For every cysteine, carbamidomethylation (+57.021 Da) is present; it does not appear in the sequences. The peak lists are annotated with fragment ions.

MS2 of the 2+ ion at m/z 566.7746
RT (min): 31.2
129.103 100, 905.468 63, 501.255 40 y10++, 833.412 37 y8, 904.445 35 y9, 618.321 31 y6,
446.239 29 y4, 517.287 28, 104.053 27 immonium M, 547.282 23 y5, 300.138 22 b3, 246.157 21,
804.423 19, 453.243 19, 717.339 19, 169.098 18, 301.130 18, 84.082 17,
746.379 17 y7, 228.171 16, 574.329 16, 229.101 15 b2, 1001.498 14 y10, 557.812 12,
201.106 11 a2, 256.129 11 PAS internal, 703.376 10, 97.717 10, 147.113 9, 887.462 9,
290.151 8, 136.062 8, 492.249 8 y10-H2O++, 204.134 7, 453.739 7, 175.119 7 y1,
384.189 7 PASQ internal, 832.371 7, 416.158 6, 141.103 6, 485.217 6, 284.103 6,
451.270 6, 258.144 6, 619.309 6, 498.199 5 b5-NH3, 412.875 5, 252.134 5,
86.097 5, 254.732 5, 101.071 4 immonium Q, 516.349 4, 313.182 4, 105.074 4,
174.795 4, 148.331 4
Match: MPASQATPSSR (very strong, 99%)
Mods: none
Calculated monoisotopic mass: 1131.5343 Da
Precursor error: +0.3 ppm
Bond coverage: 8 of 10
Residues whose order the peaks leave open: P8-S10
Another precursor seems to contribute: VKTTEKAEAR (2+, m/z 566.82): b2 228.171, y2 246.157, y5 574.329, y6 703.376, y7 804.423, y8 905.468

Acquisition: The sample originates from Staphylococcus aureus. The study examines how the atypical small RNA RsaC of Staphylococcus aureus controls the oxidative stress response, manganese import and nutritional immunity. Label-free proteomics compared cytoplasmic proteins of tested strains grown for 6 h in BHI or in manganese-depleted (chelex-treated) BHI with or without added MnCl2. Sample details: material: cytoplasmic proteins; method: label-free nanoLC-MS/MS. The protease used was trypsin.